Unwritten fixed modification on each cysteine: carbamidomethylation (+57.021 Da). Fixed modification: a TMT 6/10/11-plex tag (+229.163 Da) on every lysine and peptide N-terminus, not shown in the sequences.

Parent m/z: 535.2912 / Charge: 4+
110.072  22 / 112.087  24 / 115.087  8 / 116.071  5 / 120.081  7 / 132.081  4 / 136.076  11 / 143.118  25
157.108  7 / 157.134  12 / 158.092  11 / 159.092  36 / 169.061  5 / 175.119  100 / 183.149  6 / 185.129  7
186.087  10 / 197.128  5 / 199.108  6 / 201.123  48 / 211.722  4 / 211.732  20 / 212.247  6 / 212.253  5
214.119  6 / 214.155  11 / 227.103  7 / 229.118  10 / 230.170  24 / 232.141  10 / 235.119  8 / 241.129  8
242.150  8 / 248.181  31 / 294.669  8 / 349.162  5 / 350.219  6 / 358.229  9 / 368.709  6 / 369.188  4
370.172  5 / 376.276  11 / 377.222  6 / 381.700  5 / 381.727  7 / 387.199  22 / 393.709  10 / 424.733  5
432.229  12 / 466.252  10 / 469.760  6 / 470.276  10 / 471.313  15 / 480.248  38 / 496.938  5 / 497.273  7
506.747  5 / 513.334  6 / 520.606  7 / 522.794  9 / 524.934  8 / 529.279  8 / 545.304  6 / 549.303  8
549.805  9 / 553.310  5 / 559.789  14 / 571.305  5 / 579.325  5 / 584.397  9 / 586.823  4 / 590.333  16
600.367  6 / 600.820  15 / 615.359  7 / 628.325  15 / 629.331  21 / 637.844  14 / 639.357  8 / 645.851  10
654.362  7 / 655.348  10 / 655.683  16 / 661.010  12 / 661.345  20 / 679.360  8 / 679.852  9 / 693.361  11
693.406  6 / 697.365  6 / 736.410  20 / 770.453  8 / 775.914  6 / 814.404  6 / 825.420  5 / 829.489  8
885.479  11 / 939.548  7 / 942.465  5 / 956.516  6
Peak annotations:
175.119: y1
387.199: y3
377.222: y6 2+
469.760: y8 2+
590.333: y10 2+
654.362: y11 2+
775.914: y13 2+
432.229: b2
294.669: b3 2+
480.248: b6 2+
600.820: b8 2+
629.331: b9 2+
693.361: b10 2+
655.348: b15 3+
157.108: y1-H2O
158.092: y1-NH3
369.188: y3-H2O
370.172: y3-NH3
639.357: y5-NH3
736.410: y6-NH3
368.709: y6-NH3 2+
645.851: y11-NH3 2+
571.305: b3-NH3
628.325: b4-NH3
814.404: b5-NH3
942.465: b6-NH3
579.325: internal PLRPD
112.087: imm R-NH3
159.092: imm W
230.170: cleaved tag
655.683: b15 3+ M+1
Best hit: SDRGWQIQGQPLRPDR
Certainty: 99%
Alternative assignments: none
Monoisotopic mass: 2137.1344 Da
Observed mass: 2137.136 Da

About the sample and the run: The sample originates from Synechococcus elongatus PCC 7942 = FACHB-805. Cleavage enzyme: trypsin. Source instrument: Q Exactive HF.